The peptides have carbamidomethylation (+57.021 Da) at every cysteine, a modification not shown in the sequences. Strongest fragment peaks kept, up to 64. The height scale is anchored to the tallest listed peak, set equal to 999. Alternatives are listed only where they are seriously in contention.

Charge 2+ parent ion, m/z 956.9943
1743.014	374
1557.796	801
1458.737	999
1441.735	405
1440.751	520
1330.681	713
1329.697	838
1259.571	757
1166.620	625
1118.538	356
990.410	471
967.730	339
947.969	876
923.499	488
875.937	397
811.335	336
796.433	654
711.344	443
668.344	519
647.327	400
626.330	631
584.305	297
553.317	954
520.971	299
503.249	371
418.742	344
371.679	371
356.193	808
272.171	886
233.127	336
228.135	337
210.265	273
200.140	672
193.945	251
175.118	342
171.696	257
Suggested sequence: NLQVEYEQLKDQHLR, 99%
Elemental formula: C83H133N25O27
Monoisotopic mass: 1911.9803 Da
Mass error: -3.3 ppm
Explained intensity: 42%
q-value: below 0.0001
From protein: Utrophin (UTRN, P46939)
Protein's organism: Homo sapiens
Neutral mass: 1911.974 Da
Matched peaks:
ion	m/z
y1	175.12
a2	200.14
b2	228.14
b3	356.19
y4	553.32
b5	584.31
y5	668.34
y6	796.43
y9	1166.62
y10	1329.70
y11	1458.74
y12	1557.80

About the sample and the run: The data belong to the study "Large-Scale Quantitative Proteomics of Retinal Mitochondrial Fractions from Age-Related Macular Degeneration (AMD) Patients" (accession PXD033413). This one is from Homo sapiens. Sample conditions: material: retinal pigment epithelium, organelle-enriched fraction; clinical group: no AMD (Minnesota Grading System stage 1). The proteins had been digested by trypsin. Data were collected on Orbitrap Fusion Lumos.